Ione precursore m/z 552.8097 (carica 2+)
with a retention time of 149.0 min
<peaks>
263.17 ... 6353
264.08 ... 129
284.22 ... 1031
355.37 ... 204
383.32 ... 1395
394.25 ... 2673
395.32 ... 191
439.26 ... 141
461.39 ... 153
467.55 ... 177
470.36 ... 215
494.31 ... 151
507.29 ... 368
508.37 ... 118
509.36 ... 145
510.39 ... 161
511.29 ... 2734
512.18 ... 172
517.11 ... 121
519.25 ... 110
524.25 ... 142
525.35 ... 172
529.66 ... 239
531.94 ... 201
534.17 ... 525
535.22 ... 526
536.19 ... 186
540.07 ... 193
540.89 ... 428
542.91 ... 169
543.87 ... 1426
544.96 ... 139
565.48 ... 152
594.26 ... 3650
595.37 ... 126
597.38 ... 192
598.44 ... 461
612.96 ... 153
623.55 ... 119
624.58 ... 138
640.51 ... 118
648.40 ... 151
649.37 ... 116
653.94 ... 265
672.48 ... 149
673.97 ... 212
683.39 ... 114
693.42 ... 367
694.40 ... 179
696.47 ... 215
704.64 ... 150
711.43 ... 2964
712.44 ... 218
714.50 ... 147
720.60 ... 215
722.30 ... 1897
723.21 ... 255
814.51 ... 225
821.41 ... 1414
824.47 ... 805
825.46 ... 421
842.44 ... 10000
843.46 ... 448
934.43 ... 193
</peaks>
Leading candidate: GIIVQSLMPF (99%)
Modified residues: none
Calculated monoisotopic mass: 1103.6049 Da
Mass error: -0.1 ppm
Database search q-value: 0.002
Protein match: Inactive hydroxysteroid dehydrogenase-like protein 1 (CGI_10001310, K1PEM6)
Neutral mass: 1103.605 Da
Fragment ions: 842.44 -> b8 | 263.17 -> y2 | 594.26 -> y5 | 711.43 -> b7 | 511.29 -> b5 | 394.25 -> y3 | 722.30 -> y6 | 543.87 -> precursor-H2O++ | 821.41 -> y7 | 383.32 -> b4 | 284.22 -> b3 | 824.47 -> b8-H2O | 598.44 -> b6 | 843.46 -> b8 M+1 | 507.29 -> y4 | 693.42 -> b7-H2O | 723.21 -> y6 M+1 | 814.51 -> a8 | 712.44 -> b7 M+1 | 355.37 -> a4 | 395.32 -> y3 M+1 | 512.18 -> b5 M+1 | 595.37 -> y5 M+1 | 508.37 -> y4 M+1

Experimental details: The biological source of the sample is Magallana gigas. Sample details: material: gill mitochondria; extract: phosphoprotein-enriched mitochondrial proteins. The peptides result from digestion with trypsin. Fragmentation method: CID. Low-resolution MS/MS; allow 0.5 m/z on fragment masses.